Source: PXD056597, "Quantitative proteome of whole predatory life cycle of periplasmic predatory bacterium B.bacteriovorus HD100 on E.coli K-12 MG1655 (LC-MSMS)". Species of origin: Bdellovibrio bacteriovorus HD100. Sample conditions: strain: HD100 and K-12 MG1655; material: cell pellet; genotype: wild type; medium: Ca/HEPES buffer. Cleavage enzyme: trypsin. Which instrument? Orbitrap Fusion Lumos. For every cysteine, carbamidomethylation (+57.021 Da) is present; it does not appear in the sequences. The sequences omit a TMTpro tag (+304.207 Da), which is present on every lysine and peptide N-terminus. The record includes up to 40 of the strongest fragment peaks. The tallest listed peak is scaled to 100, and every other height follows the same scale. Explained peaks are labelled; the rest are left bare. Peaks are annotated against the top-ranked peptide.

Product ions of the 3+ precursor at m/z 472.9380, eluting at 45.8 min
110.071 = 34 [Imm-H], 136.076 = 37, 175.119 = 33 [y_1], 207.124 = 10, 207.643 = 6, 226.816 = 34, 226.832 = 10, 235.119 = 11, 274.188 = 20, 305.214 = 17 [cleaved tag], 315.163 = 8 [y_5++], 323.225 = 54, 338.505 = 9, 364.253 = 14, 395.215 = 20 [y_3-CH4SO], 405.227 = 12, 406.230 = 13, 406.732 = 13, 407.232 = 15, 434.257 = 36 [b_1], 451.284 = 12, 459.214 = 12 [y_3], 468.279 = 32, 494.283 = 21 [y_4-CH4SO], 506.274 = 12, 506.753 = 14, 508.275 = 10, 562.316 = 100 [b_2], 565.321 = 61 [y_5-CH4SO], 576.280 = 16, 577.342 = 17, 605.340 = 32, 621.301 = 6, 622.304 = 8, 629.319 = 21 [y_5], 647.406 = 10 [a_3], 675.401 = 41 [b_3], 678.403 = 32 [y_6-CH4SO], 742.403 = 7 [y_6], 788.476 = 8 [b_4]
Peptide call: EQILAVHM[+15.9949]R, probability 99%
Mods: oxidation on M8
Share of listed intensity explained: 52%
Protein match: ATP-dependent zinc metalloprotease FtsH 1 (ftsH1, Q6MLS7)
Location: 339-347
Order not fixed by the main ion series: A5-V6, H7-M8